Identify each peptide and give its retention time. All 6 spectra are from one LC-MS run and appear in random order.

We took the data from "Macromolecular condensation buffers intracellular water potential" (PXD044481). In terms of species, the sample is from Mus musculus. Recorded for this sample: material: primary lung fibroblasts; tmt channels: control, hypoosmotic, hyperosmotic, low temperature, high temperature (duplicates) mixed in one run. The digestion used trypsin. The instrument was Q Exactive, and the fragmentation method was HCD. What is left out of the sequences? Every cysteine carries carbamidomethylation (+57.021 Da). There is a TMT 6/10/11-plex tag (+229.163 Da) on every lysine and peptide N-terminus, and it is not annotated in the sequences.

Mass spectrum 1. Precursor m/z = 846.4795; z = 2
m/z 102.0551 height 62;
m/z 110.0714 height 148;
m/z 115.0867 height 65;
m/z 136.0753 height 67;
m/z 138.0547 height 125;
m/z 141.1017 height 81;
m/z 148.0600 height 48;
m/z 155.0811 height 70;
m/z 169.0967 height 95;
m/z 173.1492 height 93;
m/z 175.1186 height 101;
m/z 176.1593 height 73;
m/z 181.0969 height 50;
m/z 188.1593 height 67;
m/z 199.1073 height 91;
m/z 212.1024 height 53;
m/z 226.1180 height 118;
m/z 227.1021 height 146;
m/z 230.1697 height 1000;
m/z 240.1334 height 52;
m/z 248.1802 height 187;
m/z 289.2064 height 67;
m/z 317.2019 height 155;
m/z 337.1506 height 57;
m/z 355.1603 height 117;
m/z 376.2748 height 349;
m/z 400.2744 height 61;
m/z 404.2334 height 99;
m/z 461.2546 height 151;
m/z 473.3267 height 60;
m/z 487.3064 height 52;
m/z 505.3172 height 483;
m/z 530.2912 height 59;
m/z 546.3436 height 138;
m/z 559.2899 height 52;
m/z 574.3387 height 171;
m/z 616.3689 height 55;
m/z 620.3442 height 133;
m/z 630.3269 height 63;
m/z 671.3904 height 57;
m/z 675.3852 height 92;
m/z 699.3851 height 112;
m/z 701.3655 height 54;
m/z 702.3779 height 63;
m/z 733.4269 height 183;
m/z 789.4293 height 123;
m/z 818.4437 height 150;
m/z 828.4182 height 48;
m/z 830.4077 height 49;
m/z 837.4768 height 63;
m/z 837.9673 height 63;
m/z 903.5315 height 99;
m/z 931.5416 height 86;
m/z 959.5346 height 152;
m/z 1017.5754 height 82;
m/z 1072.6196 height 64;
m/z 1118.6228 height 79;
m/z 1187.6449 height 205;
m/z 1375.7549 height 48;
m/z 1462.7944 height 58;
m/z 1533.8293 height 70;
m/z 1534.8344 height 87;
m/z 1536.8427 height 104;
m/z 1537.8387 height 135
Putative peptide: SSGLTNGILDEK
Estimated confidence: 99%
What each peak is: whole tag at 230.17; y2 at 505.32; y1 at 376.27; b10 at 1187.64; y4 at 733.43; b4 at 574.34; b1 at 317.20; b8 at 959.53; b3 at 461.25; a4 at 546.34; y3 at 620.34; b6 at 789.43; y6 at 903.53; b2 at 404.23; b5 at 675.39; a8 at 931.54; y7 at 1017.58; y8 at 1118.62; a1 at 289.21; b9 at 1072.62; parent-H2O^2 at 837.48; parent-NH3^2 at 837.97; immonium E at 102.06; y2-H2O at 487.31; y11 at 1375.75
RT: 97.3 min

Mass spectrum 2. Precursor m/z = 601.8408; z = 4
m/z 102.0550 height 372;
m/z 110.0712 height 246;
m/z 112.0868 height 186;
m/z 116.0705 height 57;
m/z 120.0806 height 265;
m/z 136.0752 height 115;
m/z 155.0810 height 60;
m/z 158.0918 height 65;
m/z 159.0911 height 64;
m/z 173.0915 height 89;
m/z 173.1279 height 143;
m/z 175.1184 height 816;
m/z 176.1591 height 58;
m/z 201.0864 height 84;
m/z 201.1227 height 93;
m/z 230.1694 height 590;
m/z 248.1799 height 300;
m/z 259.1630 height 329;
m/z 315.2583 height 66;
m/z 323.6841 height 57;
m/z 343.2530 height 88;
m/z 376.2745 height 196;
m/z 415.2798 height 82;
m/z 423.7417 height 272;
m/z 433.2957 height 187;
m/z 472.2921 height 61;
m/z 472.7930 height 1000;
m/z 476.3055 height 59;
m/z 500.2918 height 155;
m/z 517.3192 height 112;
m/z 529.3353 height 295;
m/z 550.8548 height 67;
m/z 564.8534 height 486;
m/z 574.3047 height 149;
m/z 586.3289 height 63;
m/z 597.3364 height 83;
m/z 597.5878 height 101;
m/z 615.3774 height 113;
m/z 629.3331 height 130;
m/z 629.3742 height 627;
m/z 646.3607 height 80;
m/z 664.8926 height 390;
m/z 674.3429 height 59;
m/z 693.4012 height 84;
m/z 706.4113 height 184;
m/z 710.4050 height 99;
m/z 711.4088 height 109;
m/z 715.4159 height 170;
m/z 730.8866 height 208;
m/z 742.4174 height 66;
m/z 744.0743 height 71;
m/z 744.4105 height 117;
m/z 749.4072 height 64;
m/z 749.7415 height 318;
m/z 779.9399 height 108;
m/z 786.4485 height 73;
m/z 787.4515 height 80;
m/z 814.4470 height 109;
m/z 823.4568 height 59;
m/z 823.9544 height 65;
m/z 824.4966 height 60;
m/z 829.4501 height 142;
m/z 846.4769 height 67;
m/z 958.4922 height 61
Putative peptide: LKEDLAEATESLESVRR
Estimated confidence: 99%
What each peak is: b4^2 at 472.79; y1 at 175.12; b7^2 at 629.37; whole tag at 230.17; b6^2 at 564.85; b8^2 at 664.89; immonium E at 102.06; y4^2 at 259.16; b5^2 at 529.34; y7^2 at 423.74; y13^2 at 730.89; immonium R-NH3 at 112.09; b9-H2O^2 at 706.41; b9^2 at 715.42; y4-NH3 at 500.29; y10^2 at 574.30; internal SL-CO at 173.13; y7-NH3 at 829.45; y5-NH3 at 629.33; b16^3 M+1 at 744.41; y4 at 517.32; b11-H2O^2 at 814.45; b10^2 at 779.94; parent-NH3^4 at 597.59; internal SL at 201.12; internal AT at 173.09; b1 at 343.25; internal AE at 201.09; parent-H2O^4 at 597.34; b3^2 at 415.28; y5 at 646.36; b16^3 at 744.07; y7 at 846.48; y6-NH3 at 742.42; a1 at 315.26; y1-NH3 at 158.09; b11^2 M+1 at 823.95; y8-NH3 at 958.49; internal AT-H2O at 155.08; b11^2 at 823.46; y12^2 at 674.34; y5^2 at 323.68
RT: 138.0 min

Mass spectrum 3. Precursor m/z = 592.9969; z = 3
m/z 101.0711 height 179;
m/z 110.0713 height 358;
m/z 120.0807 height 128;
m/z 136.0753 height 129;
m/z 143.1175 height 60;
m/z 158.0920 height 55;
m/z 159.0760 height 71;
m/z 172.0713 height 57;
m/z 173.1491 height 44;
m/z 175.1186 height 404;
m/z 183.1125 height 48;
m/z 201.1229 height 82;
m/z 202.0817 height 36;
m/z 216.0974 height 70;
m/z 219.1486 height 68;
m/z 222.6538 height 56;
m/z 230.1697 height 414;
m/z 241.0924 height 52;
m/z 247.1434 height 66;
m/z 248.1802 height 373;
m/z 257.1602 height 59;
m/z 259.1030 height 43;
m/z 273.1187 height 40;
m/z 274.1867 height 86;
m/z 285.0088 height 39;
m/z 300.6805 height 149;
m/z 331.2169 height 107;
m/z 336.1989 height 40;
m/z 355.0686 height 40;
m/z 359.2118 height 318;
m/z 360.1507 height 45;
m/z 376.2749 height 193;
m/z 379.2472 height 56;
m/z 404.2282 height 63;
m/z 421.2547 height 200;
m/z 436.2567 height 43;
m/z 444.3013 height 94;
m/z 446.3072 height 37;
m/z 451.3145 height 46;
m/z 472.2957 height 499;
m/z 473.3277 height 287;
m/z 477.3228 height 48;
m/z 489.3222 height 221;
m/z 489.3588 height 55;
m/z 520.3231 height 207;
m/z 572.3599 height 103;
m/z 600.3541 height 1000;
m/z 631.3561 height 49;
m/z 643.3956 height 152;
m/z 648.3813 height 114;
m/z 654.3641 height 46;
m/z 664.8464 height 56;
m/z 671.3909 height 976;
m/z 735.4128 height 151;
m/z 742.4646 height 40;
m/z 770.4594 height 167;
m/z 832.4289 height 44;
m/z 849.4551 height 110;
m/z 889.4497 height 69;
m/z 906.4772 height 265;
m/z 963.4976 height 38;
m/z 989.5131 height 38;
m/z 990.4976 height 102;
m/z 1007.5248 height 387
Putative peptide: EIQAVTGNSQVFVR
Estimated confidence: 99%
What each peak is: b3 at 600.35; b4 at 671.39; b2 at 472.30; whole tag at 230.17; y1 at 175.12; y9 at 1007.52; b1 at 359.21; y8 at 906.48; y4 at 520.32; y3 at 421.25; immonium Q at 101.07; b5 at 770.46; a4 at 643.40; y6 at 735.41; immonium F at 120.08; y5 at 648.38; y7 at 849.46; a1 at 331.22; a3 at 572.36; y9-NH3 at 990.50; a2 at 444.30; y2 at 274.19; internal VT at 201.12; internal TG at 159.08; internal SQ at 216.10; y8-NH3 at 889.45; internal VF-CO at 219.15; internal VF at 247.14; y3-NH3 at 404.23; y2-NH3 at 257.16; internal GN at 172.07; y1-NH3 at 158.09; internal GNS-H2O at 241.09; y5-NH3 at 631.36; internal VT-H2O at 183.11; b4-NH3 at 654.36; internal TGNS at 360.15; y7-NH3 at 832.43; internal GNS at 259.10; internal TGN at 273.12; a5 at 742.46; y9-H2O at 989.51; internal NS at 202.08
RT: 95.7 min

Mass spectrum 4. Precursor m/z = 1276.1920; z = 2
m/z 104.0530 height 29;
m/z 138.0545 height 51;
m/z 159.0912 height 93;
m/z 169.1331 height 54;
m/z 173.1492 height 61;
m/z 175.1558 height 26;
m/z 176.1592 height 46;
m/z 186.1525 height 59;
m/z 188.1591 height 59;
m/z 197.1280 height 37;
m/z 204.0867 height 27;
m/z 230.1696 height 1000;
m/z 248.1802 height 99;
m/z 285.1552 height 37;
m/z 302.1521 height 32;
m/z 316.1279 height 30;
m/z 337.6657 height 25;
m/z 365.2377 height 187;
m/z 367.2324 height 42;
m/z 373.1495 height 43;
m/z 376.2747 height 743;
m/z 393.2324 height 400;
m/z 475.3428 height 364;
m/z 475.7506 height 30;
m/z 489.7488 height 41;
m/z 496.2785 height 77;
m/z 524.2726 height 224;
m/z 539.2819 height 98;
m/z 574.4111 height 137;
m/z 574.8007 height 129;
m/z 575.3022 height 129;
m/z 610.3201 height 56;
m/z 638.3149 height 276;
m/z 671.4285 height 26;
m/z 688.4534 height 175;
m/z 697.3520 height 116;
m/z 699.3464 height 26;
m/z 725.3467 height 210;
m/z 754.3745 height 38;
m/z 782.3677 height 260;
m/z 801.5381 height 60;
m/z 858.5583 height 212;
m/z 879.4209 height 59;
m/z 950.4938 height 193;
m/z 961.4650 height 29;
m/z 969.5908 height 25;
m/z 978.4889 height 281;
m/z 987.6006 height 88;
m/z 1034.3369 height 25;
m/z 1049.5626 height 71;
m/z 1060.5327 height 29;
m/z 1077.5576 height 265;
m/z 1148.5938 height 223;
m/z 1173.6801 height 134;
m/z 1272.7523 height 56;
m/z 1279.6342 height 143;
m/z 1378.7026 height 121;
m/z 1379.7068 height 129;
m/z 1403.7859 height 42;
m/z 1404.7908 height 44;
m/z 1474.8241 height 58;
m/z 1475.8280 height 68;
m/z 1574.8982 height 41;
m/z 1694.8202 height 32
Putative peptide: YMNSGPVVAMVWEGLNVVK
Estimated confidence: 99%
What each peak is: whole tag at 230.17; y1 at 376.27; b1 at 393.23; y2 at 475.34; b7 at 978.49; b3 at 638.31; b8 at 1077.56; b5 at 782.37; b2 at 524.27; b9 at 1148.59; y6 at 858.56; b4 at 725.35; a7 at 950.49; a1 at 365.24; y4 at 688.45; b10 at 1279.63; y3 at 574.41; y8 at 1173.68; b11 M+1 at 1379.71; b11 at 1378.70; a4 at 697.35; immonium W at 159.09; y7 at 987.60; a2 at 496.28; a8 at 1049.56; y11 M+1 at 1475.83; y5 at 801.54; b6 at 879.42; y11 at 1474.82; a3 at 610.32; y9 at 1272.75; internal PV-CO at 169.13; y10 M+1 at 1404.79; internal WEG at 373.15; y10 at 1403.79; internal PVVA at 367.23; a5 at 754.37; internal PV at 197.13; internal GLN at 285.16; internal VAM at 302.15; internal WE at 316.13; b8-NH3 at 1060.53; b7-NH3 at 961.47; immonium M at 104.05; y4-NH3 at 671.43; y7-H2O at 969.59
RT: 149.0 min

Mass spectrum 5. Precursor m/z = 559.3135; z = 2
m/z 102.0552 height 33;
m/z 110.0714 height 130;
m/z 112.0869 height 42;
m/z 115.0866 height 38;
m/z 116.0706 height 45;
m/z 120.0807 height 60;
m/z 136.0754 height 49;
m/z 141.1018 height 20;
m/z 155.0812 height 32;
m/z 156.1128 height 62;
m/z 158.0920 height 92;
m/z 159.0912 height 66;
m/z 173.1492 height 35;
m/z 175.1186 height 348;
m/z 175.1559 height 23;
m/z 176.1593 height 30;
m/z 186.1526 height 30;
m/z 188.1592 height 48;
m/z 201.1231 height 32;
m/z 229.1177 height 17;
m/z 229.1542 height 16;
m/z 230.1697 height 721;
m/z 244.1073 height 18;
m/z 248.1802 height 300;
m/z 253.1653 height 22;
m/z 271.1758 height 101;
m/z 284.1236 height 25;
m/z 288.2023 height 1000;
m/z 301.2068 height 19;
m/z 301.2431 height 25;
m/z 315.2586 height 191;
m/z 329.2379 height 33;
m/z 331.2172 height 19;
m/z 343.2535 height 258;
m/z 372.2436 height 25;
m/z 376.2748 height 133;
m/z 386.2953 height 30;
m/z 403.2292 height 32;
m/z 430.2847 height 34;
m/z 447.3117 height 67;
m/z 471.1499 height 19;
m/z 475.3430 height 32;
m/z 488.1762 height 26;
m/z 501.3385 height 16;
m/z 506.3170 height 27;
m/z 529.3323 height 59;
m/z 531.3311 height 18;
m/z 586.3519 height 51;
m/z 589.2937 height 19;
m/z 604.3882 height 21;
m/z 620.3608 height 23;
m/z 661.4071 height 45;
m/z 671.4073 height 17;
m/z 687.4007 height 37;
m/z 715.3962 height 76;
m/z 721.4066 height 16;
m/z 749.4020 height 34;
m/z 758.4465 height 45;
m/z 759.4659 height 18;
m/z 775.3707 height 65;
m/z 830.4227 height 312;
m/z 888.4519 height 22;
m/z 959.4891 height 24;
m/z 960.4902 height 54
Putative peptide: IWGEDLR
Estimated confidence: 99%
What each peak is: y2 at 288.20; whole tag at 230.17; y1 at 175.12; b5 at 830.42; b1 at 343.25; a1 at 315.26; y2-NH3 at 271.18; y1-NH3 at 158.09; b4 at 715.40; immonium W at 159.09; y6 at 775.37; b2 at 529.33; b3 at 586.35; immonium R-NH3 at 112.09; a4 at 687.40; immonium E at 102.06; internal DL-CO at 201.12; y3 at 403.23; internal WGED at 488.18; y5 at 589.29; internal WG at 244.11; internal DL at 229.12; a2 at 501.34
RT: 95.6 min

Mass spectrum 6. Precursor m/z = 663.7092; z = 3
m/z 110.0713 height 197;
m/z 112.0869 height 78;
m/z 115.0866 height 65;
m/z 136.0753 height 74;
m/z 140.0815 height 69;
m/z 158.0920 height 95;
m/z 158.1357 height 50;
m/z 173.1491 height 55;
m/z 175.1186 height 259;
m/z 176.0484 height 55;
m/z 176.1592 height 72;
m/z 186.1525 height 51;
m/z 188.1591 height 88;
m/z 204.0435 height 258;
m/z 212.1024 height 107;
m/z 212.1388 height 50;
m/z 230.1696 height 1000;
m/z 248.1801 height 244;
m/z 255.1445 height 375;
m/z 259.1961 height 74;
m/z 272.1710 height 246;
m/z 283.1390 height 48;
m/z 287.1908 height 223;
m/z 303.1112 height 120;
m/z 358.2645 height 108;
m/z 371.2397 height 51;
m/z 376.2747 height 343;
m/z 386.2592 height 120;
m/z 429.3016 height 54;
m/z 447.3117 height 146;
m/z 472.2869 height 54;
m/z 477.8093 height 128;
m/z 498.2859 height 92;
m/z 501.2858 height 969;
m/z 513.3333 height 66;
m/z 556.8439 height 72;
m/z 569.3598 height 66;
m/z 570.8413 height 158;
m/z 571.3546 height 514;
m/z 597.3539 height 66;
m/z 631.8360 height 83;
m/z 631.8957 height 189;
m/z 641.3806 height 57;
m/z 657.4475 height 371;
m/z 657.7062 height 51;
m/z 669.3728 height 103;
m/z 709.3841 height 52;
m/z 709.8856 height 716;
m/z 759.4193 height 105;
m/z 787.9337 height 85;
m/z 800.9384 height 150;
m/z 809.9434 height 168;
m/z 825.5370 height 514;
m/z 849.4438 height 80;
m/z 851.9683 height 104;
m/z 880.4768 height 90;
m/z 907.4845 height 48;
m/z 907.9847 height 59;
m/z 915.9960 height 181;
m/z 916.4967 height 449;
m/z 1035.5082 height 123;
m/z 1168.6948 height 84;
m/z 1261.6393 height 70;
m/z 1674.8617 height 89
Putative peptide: GPNVKGEYDVTVPR
Estimated confidence: 99%
What each peak is: whole tag at 230.17; b9^2 at 709.89; y5 at 571.35; y2-NH3 at 255.14; y1 at 175.12; y2 at 272.17; b1 at 287.19; b11^2 at 809.94; b7^2 at 570.84; b11-H2O^2 at 800.94; b5^2 at 477.81; y9 at 1035.51; b10^2 at 759.42; y13^2 at 851.97; y1-NH3 at 158.09; b3 at 498.29; y7 at 849.44; immonium R-NH3 at 112.09; immonium Y at 136.08; a1 at 259.20; b4 at 597.35; a4 at 569.36; y4 at 472.29; y3 at 371.24; parent-H2O^3 at 657.71
RT: 79.4 min